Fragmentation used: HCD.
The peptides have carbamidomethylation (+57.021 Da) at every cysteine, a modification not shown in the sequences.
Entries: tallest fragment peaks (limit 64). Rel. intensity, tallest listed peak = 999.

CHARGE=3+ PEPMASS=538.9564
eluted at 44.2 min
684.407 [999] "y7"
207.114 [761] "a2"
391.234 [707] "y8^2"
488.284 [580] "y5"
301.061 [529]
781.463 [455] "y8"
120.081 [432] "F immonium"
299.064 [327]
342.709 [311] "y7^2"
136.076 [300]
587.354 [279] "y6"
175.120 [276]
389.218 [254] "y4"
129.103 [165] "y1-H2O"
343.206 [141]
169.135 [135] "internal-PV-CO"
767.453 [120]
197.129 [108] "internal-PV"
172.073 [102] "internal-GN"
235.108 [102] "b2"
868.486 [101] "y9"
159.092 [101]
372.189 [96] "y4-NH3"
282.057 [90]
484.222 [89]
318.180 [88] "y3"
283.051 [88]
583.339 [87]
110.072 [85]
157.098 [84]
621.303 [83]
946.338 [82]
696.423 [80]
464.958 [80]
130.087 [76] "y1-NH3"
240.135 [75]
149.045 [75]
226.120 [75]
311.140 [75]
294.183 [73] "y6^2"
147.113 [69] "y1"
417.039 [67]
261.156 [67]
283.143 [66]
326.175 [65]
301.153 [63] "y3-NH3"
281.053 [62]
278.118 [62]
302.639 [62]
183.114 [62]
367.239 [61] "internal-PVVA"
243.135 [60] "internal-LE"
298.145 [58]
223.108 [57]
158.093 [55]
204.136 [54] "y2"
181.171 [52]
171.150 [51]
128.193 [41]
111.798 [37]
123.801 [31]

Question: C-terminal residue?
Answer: Lysine, written K.

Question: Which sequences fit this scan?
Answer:
1. SFGNLEVSPPVVANGK (prob. 99%)